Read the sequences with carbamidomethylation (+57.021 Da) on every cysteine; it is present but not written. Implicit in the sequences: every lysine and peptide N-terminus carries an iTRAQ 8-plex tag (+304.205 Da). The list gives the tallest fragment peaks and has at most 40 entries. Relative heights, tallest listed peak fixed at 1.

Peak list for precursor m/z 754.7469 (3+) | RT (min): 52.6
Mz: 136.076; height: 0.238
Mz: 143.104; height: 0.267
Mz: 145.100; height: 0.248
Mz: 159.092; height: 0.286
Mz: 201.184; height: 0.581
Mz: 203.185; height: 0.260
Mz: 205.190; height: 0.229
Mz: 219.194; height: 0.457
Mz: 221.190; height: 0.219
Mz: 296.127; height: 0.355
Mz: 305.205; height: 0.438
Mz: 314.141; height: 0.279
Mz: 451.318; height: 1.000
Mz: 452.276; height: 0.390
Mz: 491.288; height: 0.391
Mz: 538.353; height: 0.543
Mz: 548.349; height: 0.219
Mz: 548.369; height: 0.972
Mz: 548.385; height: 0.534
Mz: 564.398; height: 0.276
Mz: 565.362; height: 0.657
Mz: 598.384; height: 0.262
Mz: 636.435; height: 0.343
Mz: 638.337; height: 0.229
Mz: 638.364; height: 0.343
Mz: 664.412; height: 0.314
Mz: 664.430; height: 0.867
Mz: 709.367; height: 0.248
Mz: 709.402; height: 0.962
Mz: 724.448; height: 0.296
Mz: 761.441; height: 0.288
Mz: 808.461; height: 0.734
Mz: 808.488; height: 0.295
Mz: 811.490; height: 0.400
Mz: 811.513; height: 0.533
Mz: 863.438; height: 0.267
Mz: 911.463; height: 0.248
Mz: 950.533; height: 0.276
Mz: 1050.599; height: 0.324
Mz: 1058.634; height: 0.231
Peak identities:
y1 +K 451.318
y2 +S 538.353
y4 +SV 724.448
y6 +PE 950.533
b1 +W 491.288
b2 +F 638.364
b3 +A 709.402
b4 +V 808.461
b6 +LE 1050.599
imm. W 159.092
Leading candidate: WFAVLEFDPESVSK
Conf.: secure
Modifications: only the fixed ones; Chemical formula: C93[13C]14H160N22[15N]2O29; Calculated monoisotopic mass: 2261.2193 Da; Precursor error: -0.2 ppm; Matched intensity: 32%; Observed mass: 2261.219 Da; Stretches of unproven order: L5-E6, F7-D8, P9-E10, S11-V12

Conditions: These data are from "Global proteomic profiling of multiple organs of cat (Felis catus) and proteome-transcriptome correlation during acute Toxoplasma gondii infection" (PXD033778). organism=Felis catus. Digestion protease: trypsin. Tandem mass spectra were obtained on TripleTOF 5600.